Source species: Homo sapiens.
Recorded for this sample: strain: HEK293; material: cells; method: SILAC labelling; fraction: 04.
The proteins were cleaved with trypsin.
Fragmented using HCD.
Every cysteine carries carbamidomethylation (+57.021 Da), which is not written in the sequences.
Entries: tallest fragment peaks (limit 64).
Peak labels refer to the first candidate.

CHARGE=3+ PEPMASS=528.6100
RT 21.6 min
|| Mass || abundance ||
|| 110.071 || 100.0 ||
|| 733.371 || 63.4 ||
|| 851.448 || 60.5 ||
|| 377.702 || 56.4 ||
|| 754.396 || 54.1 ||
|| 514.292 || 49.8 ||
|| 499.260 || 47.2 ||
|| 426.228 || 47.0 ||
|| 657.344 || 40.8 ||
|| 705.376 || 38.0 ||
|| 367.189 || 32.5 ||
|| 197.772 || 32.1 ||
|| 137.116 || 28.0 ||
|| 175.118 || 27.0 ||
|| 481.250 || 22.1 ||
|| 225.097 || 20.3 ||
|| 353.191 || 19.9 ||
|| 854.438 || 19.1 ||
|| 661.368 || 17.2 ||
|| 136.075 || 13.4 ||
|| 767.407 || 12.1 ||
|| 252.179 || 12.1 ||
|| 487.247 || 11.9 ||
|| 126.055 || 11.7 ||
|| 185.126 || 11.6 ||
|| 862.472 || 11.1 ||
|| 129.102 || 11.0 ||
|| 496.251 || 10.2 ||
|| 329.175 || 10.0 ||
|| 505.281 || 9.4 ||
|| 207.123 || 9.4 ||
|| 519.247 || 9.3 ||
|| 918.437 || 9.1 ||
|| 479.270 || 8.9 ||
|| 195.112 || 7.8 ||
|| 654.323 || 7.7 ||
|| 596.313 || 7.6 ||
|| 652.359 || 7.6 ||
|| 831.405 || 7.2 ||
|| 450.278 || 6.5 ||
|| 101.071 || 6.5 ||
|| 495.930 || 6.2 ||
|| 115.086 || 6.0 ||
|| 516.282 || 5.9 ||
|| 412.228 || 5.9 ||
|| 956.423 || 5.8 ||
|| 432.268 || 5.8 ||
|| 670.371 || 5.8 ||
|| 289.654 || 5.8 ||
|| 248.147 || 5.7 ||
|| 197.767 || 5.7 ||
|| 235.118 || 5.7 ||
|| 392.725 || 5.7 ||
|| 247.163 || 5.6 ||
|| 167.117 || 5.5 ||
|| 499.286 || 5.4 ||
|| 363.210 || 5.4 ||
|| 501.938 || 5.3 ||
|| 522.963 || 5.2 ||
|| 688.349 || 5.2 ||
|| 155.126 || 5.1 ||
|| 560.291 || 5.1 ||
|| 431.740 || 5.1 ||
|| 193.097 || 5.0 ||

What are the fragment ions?
y1 +R = 175.12 | y4 +FTH = 560.29 | y5 +P = 657.34 | y5(2+) = 329.18 | y6 +P = 754.40 | y6(2+) = 377.70 | y7 +P = 851.45 | y7(2+) = 426.23 | b4 = 412.23 | b5 +S = 499.26 | b6 +P = 596.31 | b7 +H = 733.37 | b7(2+) = 367.19 | b5-18 = 481.25 | b6-18(2+) = 289.65 | a7 = 705.38 | int(PP-28) = 167.12 | int(PP) = 195.11 | int(PH-28) = 207.12 | int(PH) = 235.12 | imm. H = 110.07

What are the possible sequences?
RSPASPHPPPFTHR (confidence 99%)

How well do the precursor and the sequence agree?
Calc. m/z 528.6112, error -2.2 ppm.

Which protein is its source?
Cytoplasmic polyadenylation element-binding protein 4 (CPEB4, Q17RY0), residues 251 to 264.

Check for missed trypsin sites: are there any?
1; cleavage was missed after R1.

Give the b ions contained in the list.
b4, b5, b6 and b7.